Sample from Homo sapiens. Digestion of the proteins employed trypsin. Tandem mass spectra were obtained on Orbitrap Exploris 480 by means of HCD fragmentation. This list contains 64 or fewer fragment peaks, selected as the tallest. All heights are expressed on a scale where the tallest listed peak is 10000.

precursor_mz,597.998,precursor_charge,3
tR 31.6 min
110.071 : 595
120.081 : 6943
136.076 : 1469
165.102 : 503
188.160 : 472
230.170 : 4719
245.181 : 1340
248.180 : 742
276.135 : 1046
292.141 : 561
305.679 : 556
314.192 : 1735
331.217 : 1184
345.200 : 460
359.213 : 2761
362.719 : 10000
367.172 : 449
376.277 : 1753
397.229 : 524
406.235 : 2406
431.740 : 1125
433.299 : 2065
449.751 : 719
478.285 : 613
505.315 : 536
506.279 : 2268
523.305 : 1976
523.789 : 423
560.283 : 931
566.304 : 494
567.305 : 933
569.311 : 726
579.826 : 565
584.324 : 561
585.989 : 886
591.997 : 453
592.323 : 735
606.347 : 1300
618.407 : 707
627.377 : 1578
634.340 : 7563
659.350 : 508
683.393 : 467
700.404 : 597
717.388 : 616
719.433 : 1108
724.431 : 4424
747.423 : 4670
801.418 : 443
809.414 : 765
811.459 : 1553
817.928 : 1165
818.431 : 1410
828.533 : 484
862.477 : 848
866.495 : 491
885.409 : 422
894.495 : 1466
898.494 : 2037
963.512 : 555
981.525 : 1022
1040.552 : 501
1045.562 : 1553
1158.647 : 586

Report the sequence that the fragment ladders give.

Precursor at m/z 597.998 and 3+, hence neutral mass 1790.972 Da.

y series, C-terminal end first, starting from the mass of water plus a proton (19.018):
y1 376.277: +357.259 = K(+229.16)
y2 433.299: +57.022 = G
y3 627.377: +194.078 = H(+57.02)
y4 724.431: +97.054 = P
y5 811.459: +87.028 = S
y6 898.494: +87.035 = S
y7 1045.562: +147.068 = F
y8 1158.647: +113.085 = L/I
What is left from the last y ion to MH+: 633.33 = an open gap

Starting from a proton (1.007), the b series reads from the N-terminus:
b1 359.213: +358.206 = E with the terminal +229.16
b2 506.279: +147.066 = F
b3 634.340: +128.061 = Q
b4 747.423: +113.083 = L/I
b5 894.495: +147.072 = F
b6 981.525: +87.030 = S

The matching peptide is (tmt)-EFQLFSSPH(cam)GK(tmt); 1790.972 Da is its calculated mass. The steps do not tell L from I, so the letters chosen there are not shown by the ladders.

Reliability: high, 90%
Annotation:
110.071 Imm-H
120.081 Imm-F
230.170 intact tag
276.135 int(FQ)
292.141 int(PH(cam))
305.679 y3-NH3^2
314.192 y3^2
331.217 a1
359.213 b1
362.719 y4^2
376.277 y1
397.229 y5-H2O^2
406.235 y5^2
433.299 y2
449.751 y6^2
478.285 a2
506.279 b2
579.826 y8^2
591.997 p-H2O^3
592.323 p-NH3^3
606.347 a3
627.377 y3
634.340 b3
717.388 y10^2
719.433 a4
724.431 y4
747.423 b4
811.459 y5
866.495 a5
894.495 b5
898.494 y6
963.512 b6-H2O
981.525 b6
1045.562 y7
1158.647 y8